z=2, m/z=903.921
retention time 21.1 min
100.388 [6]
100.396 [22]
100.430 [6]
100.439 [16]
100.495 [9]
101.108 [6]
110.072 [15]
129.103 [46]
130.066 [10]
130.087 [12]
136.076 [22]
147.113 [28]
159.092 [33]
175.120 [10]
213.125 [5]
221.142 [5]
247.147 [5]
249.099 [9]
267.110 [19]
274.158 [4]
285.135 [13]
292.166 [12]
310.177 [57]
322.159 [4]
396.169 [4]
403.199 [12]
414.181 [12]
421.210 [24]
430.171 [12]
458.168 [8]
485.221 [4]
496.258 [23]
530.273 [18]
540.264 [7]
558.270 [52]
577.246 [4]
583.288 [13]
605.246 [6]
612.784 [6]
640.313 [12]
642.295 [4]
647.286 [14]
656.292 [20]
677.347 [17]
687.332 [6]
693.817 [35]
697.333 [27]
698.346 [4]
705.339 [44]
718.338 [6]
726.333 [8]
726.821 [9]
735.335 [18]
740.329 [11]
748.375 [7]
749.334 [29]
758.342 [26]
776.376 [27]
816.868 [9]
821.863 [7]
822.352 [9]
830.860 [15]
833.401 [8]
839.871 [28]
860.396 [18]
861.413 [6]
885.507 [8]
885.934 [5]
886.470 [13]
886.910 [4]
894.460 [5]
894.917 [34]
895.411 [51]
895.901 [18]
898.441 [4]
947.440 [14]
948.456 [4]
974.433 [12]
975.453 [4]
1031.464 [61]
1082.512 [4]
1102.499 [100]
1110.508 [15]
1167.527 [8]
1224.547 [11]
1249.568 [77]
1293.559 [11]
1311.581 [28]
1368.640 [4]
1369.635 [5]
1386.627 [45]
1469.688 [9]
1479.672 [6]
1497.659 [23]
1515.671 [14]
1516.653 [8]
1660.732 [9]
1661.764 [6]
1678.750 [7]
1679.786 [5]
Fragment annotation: [(147.11, "y1 +K"), (310.18, "y2 +Y"), (496.26, "y3 +W"), (583.29, "y4 +S"), (640.31, "y5 +G"), (697.33, "y6 +G"), (860.40, "y7 +Y"), (974.43, "y8 +N"), (1031.46, "y9 +G"), (1102.50, "y10 +A"), (1249.57, "y11 +F"), (1386.63, "y12 +H"), (693.82, "y12^2+"), (1515.67, "y13 +E"), (758.34, "y13^2+"), (1678.75, "y14 +Y"), (839.87, "y14^2+"), (292.17, "b2 +KY"), (421.21, "b3 +E"), (558.27, "b4 +H"), (705.34, "b5 +F"), (776.38, "b6 +A"), (833.40, "b7 +G"), (947.44, "b8 +N"), (1110.51, "b9 +Y"), (1167.53, "b10 +G"), (1224.55, "b11 +G"), (1311.58, "b12 +S"), (656.29, "b12^2+"), (1497.66, "b13 +W"), (749.33, "b13^2+"), (1660.73, "b14 +Y"), (830.86, "b14^2+"), (129.10, "y1-H2O"), (130.09, "y1-NH3"), (274.16, "b2-H2O"), (403.20, "b3-H2O"), (540.26, "b4-H2O"), (687.33, "b5-H2O"), (1293.56, "b12-H2O"), (647.29, "b12-H2O^2+"), (740.33, "b13-H2O^2+"), (821.86, "b14-H2O^2+"), (822.35, "b14-NH3^2+"), (101.11, "a1"), (530.27, "a4"), (677.35, "a5"), (1082.51, "a9"), (894.92, "precursor-H2O^2+"), (895.41, "precursor-NH3^2+"), (249.10, "internal EH-H2O"), (267.11, "internal EH"), (285.14, "internal HF"), (396.17, "internal EHF-H2O"), (414.18, "internal EHF"), (430.17, "internal YEH"), (577.25, "internal YEHF"), (110.07, "imm H"), (136.08, "imm Y"), (159.09, "imm W")]
Plausible peptides:
* KYEHFAGNYGGSWYK - very strong
Mods: none
Chemical formula: C86H111N21O23
Calculated monoisotopic mass: 1805.8162 Da
Share of listed intensity explained: 82%
Bond coverage: 14 of 14
Protein match: Hydroxylamine reductase (hcp, Q6LZA9)
Species: Methanococcus maripaludis
Observed mass: 1805.827 Da
Residues whose order the peaks leave open: none

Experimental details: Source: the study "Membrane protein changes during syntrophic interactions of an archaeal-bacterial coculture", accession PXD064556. The study's record names Nitratidesulfovibrio vulgaris str. Hildenborough and Methanococcus maripaludis S2. Experimental condition: material: whole cells; medium: CCMA medium, anaerobic, 37 °C; time: stationary phase. Proteolysis was carried out with trypsin. The mass spectrometer used was Orbitrap Exploris 480, with HCD as the fragmentation method.